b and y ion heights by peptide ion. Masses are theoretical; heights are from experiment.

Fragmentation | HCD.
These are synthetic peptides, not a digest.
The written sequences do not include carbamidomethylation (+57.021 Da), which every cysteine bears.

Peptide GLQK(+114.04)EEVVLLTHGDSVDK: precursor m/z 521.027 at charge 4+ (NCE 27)
```
147.113 | 11 "y1"
171.113 | 18 "b2"
262.140 | 7 "y2"
299.171 | 7 "b3"
362.193 | 2 "y10³⁺"
379.177 | 16 "y7²⁺"
395.215 | 5 "y11³⁺"
400.201 | 6 "b6²⁺"
429.701 | 21 "y8²⁺"
448.240 | 7 "y4"
449.735 | 5 "b7²⁺"
486.243 | 56 "y9²⁺"
541.309 | 6 "b4"
542.785 | 100 "y10²⁺"
574.300 | 2 "b15³⁺"
592.320 | 94 "y11²⁺"
594.979 | 18 "y15³⁺"
607.323 | 6 "b16³⁺"
620.289 | 20 "y6"
637.665 | 11 "y16³⁺"
641.854 | 36 "y12²⁺"
670.352 | 9 "b5"
675.360 | 4 "y17³⁺"
706.375 | 18 "y13²⁺"
757.348 | 18 "y7"
770.896 | 7 "y14²⁺"
799.394 | 28 "b6"
858.395 | 25 "y8"
860.947 | 2 "b15²⁺"
898.463 | 18 "b7"
971.479 | 13 "y9"
997.531 | 3 "b8"
1084.563 | 6 "y10"
```

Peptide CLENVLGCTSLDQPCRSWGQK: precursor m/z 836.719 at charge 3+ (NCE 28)
```
147.113 | 13 "y1"
274.122 | 34 "b2"
332.193 | 9 "y3"
403.165 | 24 "b3"
509.748 | 7 "y8²⁺"
517.208 | 15 "b4"
518.272 | 8 "y4"
616.276 | 18 "b5"
731.349 | 6 "y12²⁺"
861.888 | 15 "y14²⁺"
890.399 | 73 "y15²⁺"
946.941 | 100 "y16²⁺"
952.427 | 6 "b16²⁺"
996.475 | 14 "y17²⁺"
1018.489 | 17 "y8"
1053.496 | 37 "y18²⁺"
1118.018 | 36 "y19²⁺"
1146.547 | 17 "y9"
1261.574 | 8 "y10"
```

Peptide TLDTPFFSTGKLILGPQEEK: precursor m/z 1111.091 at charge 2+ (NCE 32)
```
147.113 | 5 "y1"
215.139 | 24 "b2"
276.155 | 9 "y2"
330.166 | 31 "b3"
405.198 | 9 "y3"
431.214 | 22 "b4"
528.266 | 5 "b5"
533.257 | 7 "y4"
630.309 | 29 "y5"
675.335 | 9 "b6"
687.331 | 83 "y6"
700.393 | 2 "y13²⁺"
773.927 | 10 "y14²⁺"
800.415 | 58 "y7"
822.403 | 6 "b7"
847.462 | 4 "y15²⁺"
895.988 | 100 "y16²⁺"
909.435 | 2 "b8"
913.499 | 25 "y8"
946.512 | 39 "y17²⁺"
1004.025 | 13 "y18²⁺"
1010.483 | 2 "b9"
1026.583 | 20 "y9"
1154.678 | 6 "y10"
1195.599 | 2 "b11"
1211.699 | 23 "y11"
1308.683 | 12 "b12"
1312.747 | 16 "y12"
1399.779 | 33 "y13"
1421.767 | 8 "b13"
1534.852 | 7 "b14"
1546.848 | 12 "y14"
1693.916 | 5 "y15"
1790.969 | 10 "y16"
```

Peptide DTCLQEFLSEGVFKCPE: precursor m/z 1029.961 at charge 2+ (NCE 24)
```
148.060 | 2 "y1"
245.113 | 100 "y2"
377.113 | 10 "b3"
405.144 | 46 "y3"
490.197 | 10 "b4"
533.239 | 27 "y4"
618.255 | 7 "b5"
680.307 | 29 "y5"
747.298 | 12 "b6"
779.376 | 6 "y6"
785.366 | 3 "y13²⁺"
836.397 | 20 "y7"
894.366 | 13 "b7"
907.908 | 4 "b15²⁺"
965.440 | 9 "y8"
972.448 | 2 "y16²⁺"
1007.450 | 21 "b8"
1052.472 | 24 "y9"
1094.482 | 6 "b9"
1165.556 | 11 "y10"
1223.525 | 3 "b10"
1280.546 | 4 "b11"
1312.624 | 7 "y11"
1379.615 | 7 "b12"
1441.667 | 4 "y12"
1526.683 | 2 "b13"
```

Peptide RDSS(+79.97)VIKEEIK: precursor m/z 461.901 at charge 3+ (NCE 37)
```
147.113 | 100 "y1"
260.197 | 47 "y2"
272.135 | 28 "b2"
518.282 | 47 "y4"
625.234 | 21 "b5"
646.377 | 54 "y5"
738.318 | 15 "b6"
759.461 | 17 "y6"
```

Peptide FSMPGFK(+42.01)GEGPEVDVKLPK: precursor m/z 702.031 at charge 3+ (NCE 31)
```
147.113 | 7 "y1"
235.108 | 25 "b2"
244.166 | 39 "y2"
350.224 | 1 "y6²⁺"
357.250 | 13 "y3"
399.758 | 5 "y7²⁺"
485.345 | 7 "y4"
512.805 | 8 "y9²⁺"
541.316 | 7 "y10²⁺"
584.413 | 11 "y5"
634.348 | 5 "y12²⁺"
699.440 | 15 "y6"
719.401 | 8 "y13²⁺"
792.935 | 4 "y14²⁺"
798.508 | 9 "y7"
821.446 | 8 "y15²⁺"
837.396 | 1 "b7"
869.972 | 100 "y16²⁺"
927.551 | 5 "y8"
935.493 | 10 "y17²⁺"
979.009 | 3 "y18²⁺"
1081.625 | 13 "y10"
1210.668 | 2 "y11"
1267.689 | 14 "y12"
1437.795 | 3 "y13"
```

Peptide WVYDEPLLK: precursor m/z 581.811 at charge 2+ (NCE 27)
```
147.113 | 4 "y1"
260.197 | 3 "y2"
286.155 | 20 "b2"
300.192 | 6 "y5²⁺"
449.218 | 1 "b3"
470.334 | 13 "y4"
599.376 | 10 "y5"
714.403 | 14 "y6"
877.467 | 100 "y7"
976.535 | 21 "y8"
```